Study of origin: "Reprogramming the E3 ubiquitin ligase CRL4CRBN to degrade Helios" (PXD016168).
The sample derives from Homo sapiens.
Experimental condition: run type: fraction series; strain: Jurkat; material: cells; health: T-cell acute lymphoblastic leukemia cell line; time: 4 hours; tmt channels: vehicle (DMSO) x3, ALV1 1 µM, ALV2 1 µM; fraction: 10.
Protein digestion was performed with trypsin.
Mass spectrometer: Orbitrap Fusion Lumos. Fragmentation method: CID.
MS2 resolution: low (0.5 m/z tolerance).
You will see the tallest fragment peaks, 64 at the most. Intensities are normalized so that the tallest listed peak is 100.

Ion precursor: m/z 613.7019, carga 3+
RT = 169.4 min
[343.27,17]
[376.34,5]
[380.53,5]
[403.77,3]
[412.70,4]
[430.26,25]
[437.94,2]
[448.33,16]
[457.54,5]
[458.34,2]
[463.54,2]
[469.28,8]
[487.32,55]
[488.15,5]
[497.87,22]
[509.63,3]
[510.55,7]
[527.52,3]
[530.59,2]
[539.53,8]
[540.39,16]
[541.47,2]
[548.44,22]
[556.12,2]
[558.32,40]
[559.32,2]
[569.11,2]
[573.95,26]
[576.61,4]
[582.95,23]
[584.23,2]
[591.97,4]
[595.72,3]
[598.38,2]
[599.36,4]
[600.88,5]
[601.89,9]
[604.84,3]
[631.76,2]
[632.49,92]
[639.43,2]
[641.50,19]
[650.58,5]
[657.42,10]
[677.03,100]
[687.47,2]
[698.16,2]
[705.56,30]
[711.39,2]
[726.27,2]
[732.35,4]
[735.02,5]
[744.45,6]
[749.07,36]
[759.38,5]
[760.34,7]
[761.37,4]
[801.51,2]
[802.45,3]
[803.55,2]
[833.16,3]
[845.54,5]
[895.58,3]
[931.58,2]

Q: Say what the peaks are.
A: 430.26: y4, 487.32: y5, 558.32: y6, 657.42: y7, 744.45: y8, 845.54: y9, 895.58: b7, 448.33: b7(2+), 497.87: b8(2+), 548.44: b9(2+), 641.50: b11(2+), 677.03: b12(2+), 705.56: b13(2+), 469.28: y5-H2O, 639.43: y7-H2O, 539.53: b9-H2O(2+), 582.95: b10-H2O(2+), 632.49: b11-H2O(2+), 343.27: y3 or b1, 749.07: y16(2+) or b14(2+), 488.15: y5 M+1, 559.32: y6 M+1

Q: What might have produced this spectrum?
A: (tmt)-IPAVTLAVTSVAGSPAR
ID confidence: 99%